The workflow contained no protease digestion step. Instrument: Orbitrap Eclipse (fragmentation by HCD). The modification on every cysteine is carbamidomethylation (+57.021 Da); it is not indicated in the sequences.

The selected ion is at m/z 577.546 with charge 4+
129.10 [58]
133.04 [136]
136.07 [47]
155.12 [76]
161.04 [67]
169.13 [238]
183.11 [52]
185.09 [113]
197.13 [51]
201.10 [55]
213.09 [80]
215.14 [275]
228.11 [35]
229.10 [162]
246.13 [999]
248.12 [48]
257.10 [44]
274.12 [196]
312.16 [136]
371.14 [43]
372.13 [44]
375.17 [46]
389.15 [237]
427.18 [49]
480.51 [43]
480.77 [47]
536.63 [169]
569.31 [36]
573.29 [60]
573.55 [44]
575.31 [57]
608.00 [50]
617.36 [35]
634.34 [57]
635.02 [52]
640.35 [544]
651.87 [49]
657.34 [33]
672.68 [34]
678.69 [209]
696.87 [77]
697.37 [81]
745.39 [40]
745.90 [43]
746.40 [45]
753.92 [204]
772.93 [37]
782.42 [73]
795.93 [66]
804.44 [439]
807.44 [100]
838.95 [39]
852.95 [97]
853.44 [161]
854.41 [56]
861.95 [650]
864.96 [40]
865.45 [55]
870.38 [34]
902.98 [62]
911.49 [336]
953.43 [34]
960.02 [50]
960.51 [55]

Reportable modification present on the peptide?
No reportable modification.

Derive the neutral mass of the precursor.
2306.155 Da, the result of (m/z minus 1.00728) times 4.

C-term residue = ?
It is valine (V).

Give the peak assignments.
215.14,y2 +PV
375.17,y3 +C
657.34,y6 +PGK
753.92,y13 2+
804.44,y14 2+ +T
536.63,y14 3+
861.95,y15 2+ +D
911.49,y16 2+ +V
608.00,y16 3+
960.02,y17 2+ +P
640.35,y17 3+
480.51,y17 4+
678.69,y18 3+ +D
274.12,b2 +CL
389.15,b3 +D
197.13,y2-H2O
696.87,y12-NH3 2+
795.93,y14-NH3 2+
852.95,y15-H2O 2+
853.44,y15-NH3 2+
371.14,b3-H2O
133.04,a1
246.13,a2
573.29,prec-NH3 4+
185.09,int. DP-CO
213.09,int. DP
312.16,int. DPV
427.18,int. DPVD
480.77,y17 4+ isotope
573.55,prec-NH3 4+ isotope
697.37,y12-NH3 2+ isotope

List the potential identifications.
CLDPVDTPNPTRRKPGKCPV
Confidence: confident